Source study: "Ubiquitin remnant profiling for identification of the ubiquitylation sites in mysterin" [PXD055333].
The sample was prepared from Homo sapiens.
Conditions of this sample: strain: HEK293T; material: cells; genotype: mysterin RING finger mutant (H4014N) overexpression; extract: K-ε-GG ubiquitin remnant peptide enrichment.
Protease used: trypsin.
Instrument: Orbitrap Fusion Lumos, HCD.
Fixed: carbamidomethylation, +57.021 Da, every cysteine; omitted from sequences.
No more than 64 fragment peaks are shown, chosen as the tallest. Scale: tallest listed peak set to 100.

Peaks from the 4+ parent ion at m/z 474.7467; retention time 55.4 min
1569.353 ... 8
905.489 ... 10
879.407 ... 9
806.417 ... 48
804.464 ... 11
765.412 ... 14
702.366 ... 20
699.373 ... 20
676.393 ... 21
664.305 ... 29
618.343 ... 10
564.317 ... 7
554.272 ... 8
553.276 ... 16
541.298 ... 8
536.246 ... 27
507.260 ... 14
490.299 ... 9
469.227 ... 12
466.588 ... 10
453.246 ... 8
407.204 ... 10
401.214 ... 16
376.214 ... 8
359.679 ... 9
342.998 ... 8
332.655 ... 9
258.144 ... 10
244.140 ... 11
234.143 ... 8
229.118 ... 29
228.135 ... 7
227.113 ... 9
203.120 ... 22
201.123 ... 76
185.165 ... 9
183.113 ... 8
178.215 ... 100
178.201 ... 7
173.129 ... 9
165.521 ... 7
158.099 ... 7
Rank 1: SRYEQVDLVGK[+114.0429]MTQK - very high
Modified residues: a diglycine remnant of ubiquitin on K11
Monoisotopic mass: 1894.9571 Da
Precursor mass error: +0.3 ppm
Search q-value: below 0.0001
Protein: ATP-dependent RNA helicase DDX50 (DDX50, Q9BQ39)
Position in protein: 343-357
Measured neutral mass: 1894.958 Da
Order not fixed by the main ion series: S1-R2, V6-L8, G10-K11, T13-K15
Annotated peaks:
y3 376.214
y4 507.260
y6 806.417
y7 905.489
y7^2 453.246
b2 244.140
b3 407.204
b4 536.246
b5 664.305
b5^2 332.655
y2-17 258.144
b2-17 227.113